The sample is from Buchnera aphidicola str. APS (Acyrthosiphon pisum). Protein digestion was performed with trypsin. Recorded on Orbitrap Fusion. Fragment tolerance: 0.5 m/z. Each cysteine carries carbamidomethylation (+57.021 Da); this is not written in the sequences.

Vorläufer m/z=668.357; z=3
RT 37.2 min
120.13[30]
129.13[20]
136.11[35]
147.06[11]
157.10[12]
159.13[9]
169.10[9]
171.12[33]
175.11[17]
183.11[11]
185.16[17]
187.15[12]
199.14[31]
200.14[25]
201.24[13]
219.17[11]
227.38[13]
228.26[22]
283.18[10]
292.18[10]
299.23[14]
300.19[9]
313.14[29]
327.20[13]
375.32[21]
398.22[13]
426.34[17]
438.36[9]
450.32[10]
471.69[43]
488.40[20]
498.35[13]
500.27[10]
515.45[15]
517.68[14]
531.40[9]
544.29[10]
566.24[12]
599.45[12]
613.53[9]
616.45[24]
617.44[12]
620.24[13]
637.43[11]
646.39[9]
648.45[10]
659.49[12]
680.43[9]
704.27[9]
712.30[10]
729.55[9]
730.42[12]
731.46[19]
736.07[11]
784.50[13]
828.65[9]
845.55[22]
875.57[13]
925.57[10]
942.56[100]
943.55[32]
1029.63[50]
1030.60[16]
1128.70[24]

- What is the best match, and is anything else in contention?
  VVNIASYQVSPNDQISIR, very high

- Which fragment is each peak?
  175.11 = y_1, 375.32 = y_3, 488.40 = y_4, 616.45 = y_5, 731.46 = y_6, 845.55 = y_7, 942.56 = y_8, 471.69 = y_8 2+, 1029.63 = y_9, 515.45 = y_9 2+, 1128.70 = y_10, 199.14 = b_2, 426.34 = b_4, 875.57 = b_8, 531.40 = b_10 2+, 599.45 = y_5-NH3, 925.57 = y_8-NH3, 730.42 = b_7-NH3, 171.12 = a_2, 136.11 = immonium Y, 617.44 = y_5 iso1, 943.55 = y_8 iso1, 1030.60 = y_9 iso1